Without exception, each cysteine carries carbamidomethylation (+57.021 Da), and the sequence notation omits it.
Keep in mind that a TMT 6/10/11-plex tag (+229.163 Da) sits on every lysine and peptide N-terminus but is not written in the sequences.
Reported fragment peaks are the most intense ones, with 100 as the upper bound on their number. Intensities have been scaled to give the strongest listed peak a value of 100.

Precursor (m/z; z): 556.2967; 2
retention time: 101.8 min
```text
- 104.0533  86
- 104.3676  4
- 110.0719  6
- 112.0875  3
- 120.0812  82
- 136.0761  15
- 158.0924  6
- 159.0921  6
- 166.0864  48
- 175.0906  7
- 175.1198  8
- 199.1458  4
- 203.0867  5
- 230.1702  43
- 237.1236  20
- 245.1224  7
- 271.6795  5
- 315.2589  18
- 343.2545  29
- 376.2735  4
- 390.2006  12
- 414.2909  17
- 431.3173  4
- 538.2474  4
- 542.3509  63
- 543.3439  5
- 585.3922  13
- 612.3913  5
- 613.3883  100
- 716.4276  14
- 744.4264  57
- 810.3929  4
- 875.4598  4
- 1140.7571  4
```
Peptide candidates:
#1 LAQAMMAF (firm)
Modified residues: only the fixed ones; Formula: C47[13C]4H83N10[15N]O12S2; Monoisotopic mass: 1110.5769 Da; Error: +1.8 ppm; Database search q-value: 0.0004; Species: Felis catus; Precursor neutral mass: 1110.579 Da; Peptide ends: one end was not made by the enzyme
Annotation:
  104.05 Imm-M
  120.08 Imm-F
  166.09 y_1
  175.09 internal-AM-CO
  203.09 internal-AM
  230.17 whole tag
  237.12 y_2
  315.26 a_1
  343.25 b_1
  414.29 b_2
  542.35 b_3
  585.39 a_4
  613.39 b_4
  744.43 b_5

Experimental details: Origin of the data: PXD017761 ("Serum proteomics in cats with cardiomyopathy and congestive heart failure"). Organism of origin: Felis catus. The study looks for serum protein biomarkers of feline primary cardiomyopathy with congestive heart failure. Serum from cats with cardiomyopathy and congestive heart failure, cats with asymptomatic cardiomyopathy and healthy cats was compared by TMT-based quantitative proteomics. Each run is a TMT sixplex pool of five samples plus a pooled internal standard. Sample details: material: serum. Proteins were subjected to digestion with trypsin. Analysis was carried out on Q Exactive.